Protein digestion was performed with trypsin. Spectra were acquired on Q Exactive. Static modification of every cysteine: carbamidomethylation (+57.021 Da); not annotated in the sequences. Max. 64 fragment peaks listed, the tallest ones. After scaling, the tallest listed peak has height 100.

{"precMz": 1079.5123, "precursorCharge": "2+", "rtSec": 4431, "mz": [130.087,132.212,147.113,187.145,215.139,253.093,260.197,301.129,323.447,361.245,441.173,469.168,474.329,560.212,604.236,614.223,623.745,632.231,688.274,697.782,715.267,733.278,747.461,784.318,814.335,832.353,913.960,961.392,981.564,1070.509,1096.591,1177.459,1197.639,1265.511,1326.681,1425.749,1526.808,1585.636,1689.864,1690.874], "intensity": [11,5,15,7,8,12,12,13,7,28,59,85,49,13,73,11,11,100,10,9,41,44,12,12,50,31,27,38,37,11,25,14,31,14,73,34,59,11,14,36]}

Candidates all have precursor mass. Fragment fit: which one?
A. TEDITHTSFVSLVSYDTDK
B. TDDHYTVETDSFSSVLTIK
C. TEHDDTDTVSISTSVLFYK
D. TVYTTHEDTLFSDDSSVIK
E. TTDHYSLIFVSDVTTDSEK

B, sequence TDDHYTVETDSFSSVLTIK.

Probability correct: 0.99
Fragment matches:
147.113	y(1)
260.197	y(2)
361.245	y(3)
474.329	y(4)
747.461	y(7)
981.564	y(9)
1096.591	y(10)
1197.639	y(11)
1326.681	y(12)
1425.749	y(13)
1526.808	y(14)
1689.864	y(15)
913.960	y(16)²⁺
469.168	b(4)
632.231	b(5)
733.278	b(6)
832.353	b(7)
961.392	b(8)
1177.459	b(10)
1585.636	b(14)
130.087	y(1)-NH3
614.223	b(5)-H2O
715.267	b(6)-H2O
814.335	b(7)-H2O
623.745	b(11)-H2O²⁺
784.318	b(14)-H2O²⁺
441.173	a(4)
604.236	a(5)
1070.509	precursor-H2O²⁺
187.145	internal-LT-CO
215.139	internal-LT
253.093	internal-DH
301.129	internal-HY